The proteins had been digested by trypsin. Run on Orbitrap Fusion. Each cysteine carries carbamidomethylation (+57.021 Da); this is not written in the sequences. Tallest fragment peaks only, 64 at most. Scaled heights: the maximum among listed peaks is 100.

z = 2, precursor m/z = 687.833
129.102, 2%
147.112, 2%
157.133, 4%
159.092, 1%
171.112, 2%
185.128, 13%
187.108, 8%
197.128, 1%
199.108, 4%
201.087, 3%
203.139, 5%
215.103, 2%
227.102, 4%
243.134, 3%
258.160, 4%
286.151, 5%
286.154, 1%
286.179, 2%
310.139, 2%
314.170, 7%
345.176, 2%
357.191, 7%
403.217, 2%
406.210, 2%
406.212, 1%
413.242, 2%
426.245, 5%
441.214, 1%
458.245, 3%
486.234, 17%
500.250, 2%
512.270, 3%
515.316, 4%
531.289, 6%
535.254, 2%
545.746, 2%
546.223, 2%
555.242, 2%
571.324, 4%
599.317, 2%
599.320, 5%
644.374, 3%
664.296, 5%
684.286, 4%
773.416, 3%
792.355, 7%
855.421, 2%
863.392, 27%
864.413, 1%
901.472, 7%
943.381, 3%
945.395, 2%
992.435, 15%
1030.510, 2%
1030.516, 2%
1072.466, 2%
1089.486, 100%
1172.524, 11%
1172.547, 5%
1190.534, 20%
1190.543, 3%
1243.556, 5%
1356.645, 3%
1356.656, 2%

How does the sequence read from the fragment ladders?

The precursor sits at m/z 687.833 with charge 2+, so the neutral mass is 1373.651 Da.

Take water plus a proton (19.018) as the start and read the y series from the C-terminus:
y1 147.112: +128.094 = K
y3 406.212: +259.100 = perhaps C(+57.02) + V, or M + Q (order unknown)
y4 535.254: +129.042 = E
y5 664.296: +129.042 = E
y6 792.355: +128.059 = Q
y7 863.392: +71.037 = A
y8 992.435: +129.043 = E
y9 1089.486: +97.051 = P
y10 1190.534: +101.048 = T
Going from the last y ion to the whole peptide (MH+): 184.12 = perhaps A + L/I (order unknown)

Stepping through the b ions from the N-terminus, beginning from a proton (1.007):
b2 185.128: +184.121 = perhaps A + L/I (order unknown)
b3 286.179: +101.051 = T
b5 512.270: +226.091 = perhaps E + P (order unknown)

Sequence with mass gaps: [gap 184.121]TPEAQEE[gap 259.100]K.

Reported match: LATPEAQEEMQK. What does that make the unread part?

184.121 = LA (calculated 184.121)
259.100 = MQ (calculated 259.099)
The peptide's calculated mass is 1373.650 Da.

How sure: very high
Marked peaks: {"y1-H2O": 129.102, "y1": 147.112, "a2": 157.133, "internal-TP-CO": 171.112, "b2": 185.128, "internal-TP": 199.108, "internal-EA": 201.087, "internal-PE": 227.102, "b3": 286.179, "y3": 406.212, "b5": 512.270, "y4": 535.254, "internal-PEAQE": 555.242, "y5": 664.296, "internal-PEAQEE": 684.286, "y6": 792.355, "y7": 863.392, "y8": 992.435, "y9-NH3": 1072.466, "y9": 1089.486, "y10-H2O": 1172.524, "y10": 1190.534, "y11-H2O": 1243.556}